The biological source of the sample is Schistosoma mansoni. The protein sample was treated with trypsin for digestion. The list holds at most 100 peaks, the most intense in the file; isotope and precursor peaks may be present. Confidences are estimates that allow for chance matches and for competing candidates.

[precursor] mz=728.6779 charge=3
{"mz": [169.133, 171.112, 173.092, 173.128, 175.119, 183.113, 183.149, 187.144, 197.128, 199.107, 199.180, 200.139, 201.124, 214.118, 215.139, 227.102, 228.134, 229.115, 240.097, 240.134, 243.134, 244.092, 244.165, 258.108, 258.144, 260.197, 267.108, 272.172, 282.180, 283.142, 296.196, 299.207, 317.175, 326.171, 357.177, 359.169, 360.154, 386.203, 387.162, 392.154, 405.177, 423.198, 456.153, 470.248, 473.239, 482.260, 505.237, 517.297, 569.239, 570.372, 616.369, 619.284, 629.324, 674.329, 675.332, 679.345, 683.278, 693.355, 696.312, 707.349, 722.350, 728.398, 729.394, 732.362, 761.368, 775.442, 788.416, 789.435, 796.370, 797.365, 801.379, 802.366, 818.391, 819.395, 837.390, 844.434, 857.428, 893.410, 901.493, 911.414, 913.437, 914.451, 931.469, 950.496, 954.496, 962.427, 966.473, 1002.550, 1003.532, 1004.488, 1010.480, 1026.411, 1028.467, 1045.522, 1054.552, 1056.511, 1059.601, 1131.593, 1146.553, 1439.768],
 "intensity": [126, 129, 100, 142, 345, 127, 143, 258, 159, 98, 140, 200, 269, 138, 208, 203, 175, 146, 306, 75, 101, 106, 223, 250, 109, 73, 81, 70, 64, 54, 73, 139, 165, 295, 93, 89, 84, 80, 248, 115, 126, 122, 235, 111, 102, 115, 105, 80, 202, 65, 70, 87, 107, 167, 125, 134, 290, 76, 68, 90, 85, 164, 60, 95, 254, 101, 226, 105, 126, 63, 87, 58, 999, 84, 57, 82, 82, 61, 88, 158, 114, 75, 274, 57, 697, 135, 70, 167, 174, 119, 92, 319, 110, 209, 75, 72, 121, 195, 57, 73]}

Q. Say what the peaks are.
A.
| m/z | ion |
|---|---|
| 175.119 | y(1) |
| 470.248 | y(4) |
| 674.329 | y(6) |
| 761.368 | y(7) |
| 818.391 | y(8) |
| 931.469 | y(9) |
| 1045.522 | y(10) |
| 456.153 | b(3) |
| 569.239 | b(4) |
| 683.278 | b(5) |
| 796.370 | b(6) |
| 1026.411 | b(8) |
| 392.154 | b(3)-64 |
| 505.237 | b(4)-64 |
| 619.284 | b(5)-64 |
| 732.362 | b(6)-64 |
| 962.427 | b(8)-64 |
| 240.134 | int. LGS-18 |
| 258.144 | int. LGS |
| 357.177 | int. EIN |
| 675.332 | y(6) M+1 |
| 819.395 | y(8) M+1 |

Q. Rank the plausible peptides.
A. {"[+42.0106]-M[+15.9949]HEINIDDINLGSGFSHAR": "99%"}
Likely interfering peptide: EQFVPEVFYATK (2+, m/z 729.37): b(2) 258.108, b(3) 405.177, y(4) 482.260, y(5) 629.324, y(6) 728.398, y(8) 954.496